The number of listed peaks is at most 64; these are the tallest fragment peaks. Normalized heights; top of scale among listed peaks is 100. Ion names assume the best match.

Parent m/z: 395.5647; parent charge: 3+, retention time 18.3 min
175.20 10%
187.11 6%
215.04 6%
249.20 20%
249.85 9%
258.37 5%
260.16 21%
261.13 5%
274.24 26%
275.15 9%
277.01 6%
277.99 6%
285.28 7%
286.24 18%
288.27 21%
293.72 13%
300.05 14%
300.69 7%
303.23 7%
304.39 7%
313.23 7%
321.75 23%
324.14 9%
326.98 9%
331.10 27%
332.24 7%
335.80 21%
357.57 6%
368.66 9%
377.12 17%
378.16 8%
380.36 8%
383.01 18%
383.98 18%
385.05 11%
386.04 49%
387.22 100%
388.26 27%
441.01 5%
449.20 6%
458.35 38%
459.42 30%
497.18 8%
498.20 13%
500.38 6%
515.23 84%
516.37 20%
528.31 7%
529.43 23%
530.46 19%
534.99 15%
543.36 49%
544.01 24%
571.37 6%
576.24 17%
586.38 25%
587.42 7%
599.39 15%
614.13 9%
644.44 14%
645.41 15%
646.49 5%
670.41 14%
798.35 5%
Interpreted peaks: [(175.20, "y1 +R"), (288.27, "y2 +I"), (387.22, "y3 +V"), (515.23, "y4 +Q"), (258.37, "y4++"), (586.38, "y5 +A"), (293.72, "y5++"), (543.36, "y10++"), (285.28, "b3 +VGK"), (528.31, "b5 +NE"), (599.39, "b6 +A"), (300.05, "b6++"), (670.41, "b7 +A"), (335.80, "b7++"), (798.35, "b8 +Q"), (449.20, "b9++ +V"), (388.26, "y3 13C"), (516.37, "y4 13C"), (587.42, "y5 13C")]
Best hit: VGKNEAAQVIR 0.99
Modified residues: none
Molecular formula: C50H89N17O16
Calculated monoisotopic mass: 1183.6673 Da
Error: +4.2 ppm
Bonds covered: 8 of 10
Source protein: Elongation initiation factor 2 alpha subunit, putative (Tb03.27C5.290, Q57ZM2)
Species: Trypanosoma brucei
Precursor neutral mass: 1183.672 Da
Order not fixed by the main ion series: G2-K3, N4-E5

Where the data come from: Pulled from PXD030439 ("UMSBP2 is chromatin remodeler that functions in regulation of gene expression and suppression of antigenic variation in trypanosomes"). Organism of origin: Trypanosoma brucei. Sample conditions: material: cell lysate; treatment: affinity pull-down with TbUMSBP2 bait; extract: high-salt eluate, SDS-PAGE gel band, tryptic digest. Digestion: trypsin. Tandem mass spectra were obtained on LTQ Orbitrap by means of CID fragmentation. Fragment masses are of low resolution, good to about 0.5 m/z.